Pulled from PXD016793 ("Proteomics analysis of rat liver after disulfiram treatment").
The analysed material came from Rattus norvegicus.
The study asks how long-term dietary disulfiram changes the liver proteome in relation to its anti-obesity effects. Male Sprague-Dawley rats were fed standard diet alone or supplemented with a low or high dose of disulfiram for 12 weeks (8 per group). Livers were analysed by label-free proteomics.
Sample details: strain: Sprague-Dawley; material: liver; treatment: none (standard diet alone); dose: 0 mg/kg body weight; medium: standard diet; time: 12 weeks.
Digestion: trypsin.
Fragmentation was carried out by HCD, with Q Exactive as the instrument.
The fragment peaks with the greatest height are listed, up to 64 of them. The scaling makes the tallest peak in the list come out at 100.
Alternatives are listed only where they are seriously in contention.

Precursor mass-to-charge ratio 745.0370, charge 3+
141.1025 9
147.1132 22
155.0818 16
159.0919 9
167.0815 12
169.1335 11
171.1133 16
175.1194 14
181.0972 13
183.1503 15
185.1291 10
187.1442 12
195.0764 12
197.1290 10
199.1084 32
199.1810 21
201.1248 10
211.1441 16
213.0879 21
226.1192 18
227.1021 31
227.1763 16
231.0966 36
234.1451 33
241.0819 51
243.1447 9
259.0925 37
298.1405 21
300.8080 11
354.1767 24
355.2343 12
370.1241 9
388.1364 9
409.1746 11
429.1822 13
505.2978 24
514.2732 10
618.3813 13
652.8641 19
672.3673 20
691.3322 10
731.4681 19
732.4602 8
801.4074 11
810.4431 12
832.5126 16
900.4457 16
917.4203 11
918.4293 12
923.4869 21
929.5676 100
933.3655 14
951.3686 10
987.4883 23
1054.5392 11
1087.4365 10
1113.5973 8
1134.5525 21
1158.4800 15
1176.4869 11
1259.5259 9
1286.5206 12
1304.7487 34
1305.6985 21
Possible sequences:
1. EEEPEAMLPGAQPTLISAISK plus a sodium ion in place of a proton (+21.982 Da), site not determined	highly likely
Source protein: Fatty acid synthase (Fasn, P12785) | Position in protein: 1852-1872 | Organism: Rattus norvegicus
Peaks accounted for:
  147.1132 y1
  155.0818 int(PG)
  171.1133 int(PT-CO)
  181.0972 int(PT-H2O)
  183.1503 int(LP-CO)
  185.1291 int(AI)
  199.1084 int(PT)
  199.1810 int(LI-CO)
  201.1248 y4-NH3^2
  211.1441 int(LP)
  226.1192 int(QP)
  227.1021 int(EP)
  227.1763 int(LI)
  231.0966 a2
  234.1451 y2
  241.0819 b2-H2O
  259.0925 b2
  354.1767 int(PGAQ)
  370.1241 b3-H2O
  388.1364 b3
  505.2978 y5
  618.3813 y6
  731.4681 y7
  832.5126 y8
  923.4869 y18^2
  929.5676 y9
  933.3655 b8-H2O
  951.3686 b8
  1087.4365 b10-H2O
  1158.4800 b11-H2O
  1176.4869 b11
  1286.5206 b12-H2O